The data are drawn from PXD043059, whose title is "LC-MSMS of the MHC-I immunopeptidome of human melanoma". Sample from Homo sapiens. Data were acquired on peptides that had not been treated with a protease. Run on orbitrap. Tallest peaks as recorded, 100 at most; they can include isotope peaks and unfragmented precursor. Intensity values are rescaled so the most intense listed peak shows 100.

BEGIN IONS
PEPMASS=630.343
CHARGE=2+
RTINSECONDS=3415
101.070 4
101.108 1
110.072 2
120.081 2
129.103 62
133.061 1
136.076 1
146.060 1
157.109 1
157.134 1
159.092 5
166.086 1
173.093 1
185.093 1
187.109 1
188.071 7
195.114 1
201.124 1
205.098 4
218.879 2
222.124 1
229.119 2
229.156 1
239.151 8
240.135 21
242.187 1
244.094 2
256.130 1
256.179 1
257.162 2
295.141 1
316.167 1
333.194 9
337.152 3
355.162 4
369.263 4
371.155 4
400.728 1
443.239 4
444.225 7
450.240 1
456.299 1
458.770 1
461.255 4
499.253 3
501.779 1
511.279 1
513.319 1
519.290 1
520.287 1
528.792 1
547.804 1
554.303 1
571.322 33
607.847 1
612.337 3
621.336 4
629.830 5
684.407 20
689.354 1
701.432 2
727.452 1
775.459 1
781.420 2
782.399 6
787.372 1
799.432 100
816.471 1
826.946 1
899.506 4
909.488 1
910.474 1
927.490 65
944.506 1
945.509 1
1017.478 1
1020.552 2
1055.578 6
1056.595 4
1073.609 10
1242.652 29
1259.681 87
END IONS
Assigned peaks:
m/z 101.070: imm Q
m/z 101.108: imm K
m/z 159.092: imm W
m/z 201.124: internal LS
m/z 205.098: y(1)
m/z 229.119: internal DL
m/z 239.151: b(2)-NH3
m/z 244.094: internal DQ
m/z 256.179: b(2)
m/z 257.162: internal QK
m/z 316.167: y(2)-NH3
m/z 333.194: y(2)
m/z 369.263: b(3)
m/z 443.239: y(3)-H2O
m/z 444.225: y(3)-NH3
m/z 456.299: b(4)
m/z 461.255: y(3)
m/z 519.290: b(9)-H2O++
m/z 554.303: b(5)-NH3
m/z 571.322: b(5)
m/z 621.336: prec-H2O++
m/z 684.407: b(6)
m/z 689.354: y(5)
m/z 781.420: b(7)-H2O
m/z 782.399: b(7)-NH3
m/z 787.372: y(6)-NH3
m/z 799.432: b(7)
m/z 909.488: b(8)-H2O
m/z 910.474: b(8)-NH3
m/z 927.490: b(8)
m/z 1055.578: b(9)
m/z 1259.681: prec
Best hit: RVLSDLDQKW, 99%
Modified residues: none
Chemical formula: C56H90N16O17
Explained intensity: 67%
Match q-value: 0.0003
Taxon: Homo sapiens
Measured neutral mass: 1258.671 Da